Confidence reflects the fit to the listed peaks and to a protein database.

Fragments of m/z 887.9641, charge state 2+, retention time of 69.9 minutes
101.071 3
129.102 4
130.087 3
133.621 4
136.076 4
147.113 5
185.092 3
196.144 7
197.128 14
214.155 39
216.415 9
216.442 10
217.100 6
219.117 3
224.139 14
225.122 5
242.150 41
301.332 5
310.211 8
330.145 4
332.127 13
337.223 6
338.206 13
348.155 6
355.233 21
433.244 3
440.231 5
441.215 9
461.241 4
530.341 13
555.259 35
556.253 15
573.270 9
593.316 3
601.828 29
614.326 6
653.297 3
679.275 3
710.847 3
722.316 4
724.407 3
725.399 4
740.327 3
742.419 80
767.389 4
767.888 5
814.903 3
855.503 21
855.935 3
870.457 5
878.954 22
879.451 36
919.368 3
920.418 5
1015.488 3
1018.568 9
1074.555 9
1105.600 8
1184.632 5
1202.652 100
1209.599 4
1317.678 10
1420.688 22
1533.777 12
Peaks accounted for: y1 = 147.113, y4 = 530.341, y6 = 742.419, y7 = 855.503, y8 = 1018.568, y9 = 1105.600, y10 = 1202.652, y10 2+ = 601.828, y11 = 1317.678, y12 = 1420.688, y12 2+ = 710.847, y13 = 1533.777, y13 2+ = 767.389, b2 = 242.150, b3 = 355.233, b5 = 573.270, b8 = 920.418, b14 2+ = 814.903, y1-H2O = 129.102, y1-NH3 = 130.087, y6-H2O = 724.407, y6-NH3 = 725.399, y10-H2O = 1184.632, y10-NH3 2+ = 593.316, b2-H2O = 224.139, b2-NH3 = 225.122, b3-H2O = 337.223, b3-NH3 = 338.206, b4-H2O = 440.231, b4-NH3 = 441.215, b5-H2O = 555.259, b6-NH3 = 653.297, b7-NH3 = 740.327, b9-H2O = 1015.488, a1 = 101.071, a2 = 214.155, precursor-H2O 2+ = 878.954, precursor-NH3 2+ = 879.451, int. PS = 185.092, int. IC = 217.100, int. PSY-H2O = 330.145, int. ICD = 332.127, int. PSY = 348.155, int. PSYI = 461.241, Imm-Y = 136.076, y13 2+ 13C = 767.888
Top candidate: QLICDPSYIPDRVQK
P(correct): 0.99
Modified residues: none
Chemical formula: C78H127N21O24S
Monoisotopic mass: 1773.9084 Da
Share of listed intensity explained: 85%
Taxon: Mus musculus
Measured neutral mass: 1773.914 Da
Order not fixed by the main ion series: Q1-L2, P10-D11, R12-Q14

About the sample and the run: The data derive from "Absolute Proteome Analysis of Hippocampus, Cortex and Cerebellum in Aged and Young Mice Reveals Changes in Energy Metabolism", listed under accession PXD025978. Species of origin: Mus musculus. Experimental condition: strain: C57BL/10J; extract: SDS lysate, MED FASP LysC and trypsin digest. Enzymatic digestion was performed using trypsin. Fragment spectra were generated by HCD and measured on Q Exactive HF.